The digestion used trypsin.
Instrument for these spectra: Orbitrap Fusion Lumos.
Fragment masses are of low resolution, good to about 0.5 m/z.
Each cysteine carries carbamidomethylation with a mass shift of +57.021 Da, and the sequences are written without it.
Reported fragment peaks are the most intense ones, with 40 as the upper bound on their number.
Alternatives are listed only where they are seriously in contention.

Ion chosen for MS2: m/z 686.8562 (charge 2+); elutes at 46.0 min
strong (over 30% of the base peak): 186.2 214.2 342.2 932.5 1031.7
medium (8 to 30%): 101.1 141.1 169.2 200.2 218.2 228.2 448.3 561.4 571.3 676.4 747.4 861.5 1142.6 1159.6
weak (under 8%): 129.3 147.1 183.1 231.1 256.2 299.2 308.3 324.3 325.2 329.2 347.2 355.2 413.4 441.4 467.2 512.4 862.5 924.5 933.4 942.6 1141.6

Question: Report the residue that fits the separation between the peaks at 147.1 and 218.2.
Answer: Gap 71.1: alanine (A), residue mass 71.0.

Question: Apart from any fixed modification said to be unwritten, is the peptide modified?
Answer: Negative.

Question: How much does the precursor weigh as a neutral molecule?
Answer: With 1.00728 as the proton mass, (m/z − 1.00728) × 2 = 1371.698 Da.

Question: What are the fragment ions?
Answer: y1-18 = 129.3, y1 = 147.1, a2 = 186.2, y2-18 = 200.2, b2 = 214.2, y2 = 218.2, b3-18 = 324.3, b3-17 = 325.2, y3-18 = 329.2, b3 = 342.2, y3 = 347.2, a4 = 413.4, b4 = 441.4, y4 = 448.3, b5 = 512.4, y5 = 561.4, y11-18(2+) = 571.3, y6 = 676.4, y7 = 747.4, y8 = 861.5, y8 13C = 862.5, y9 = 932.5, y9 13C = 933.4, y10 = 1031.7, y11-18 = 1141.6, y11-17 = 1142.6, y11 = 1159.6

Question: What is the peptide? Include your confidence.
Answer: NVQVANADLTEAK (confidence 99%)

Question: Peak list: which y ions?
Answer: y1, y2, y3, y4, y5, y6, y7, y8, y9, y10 and y11.

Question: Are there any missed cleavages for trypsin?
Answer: No missed cleavages.

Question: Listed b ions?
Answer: b2, b3, b4 and b5.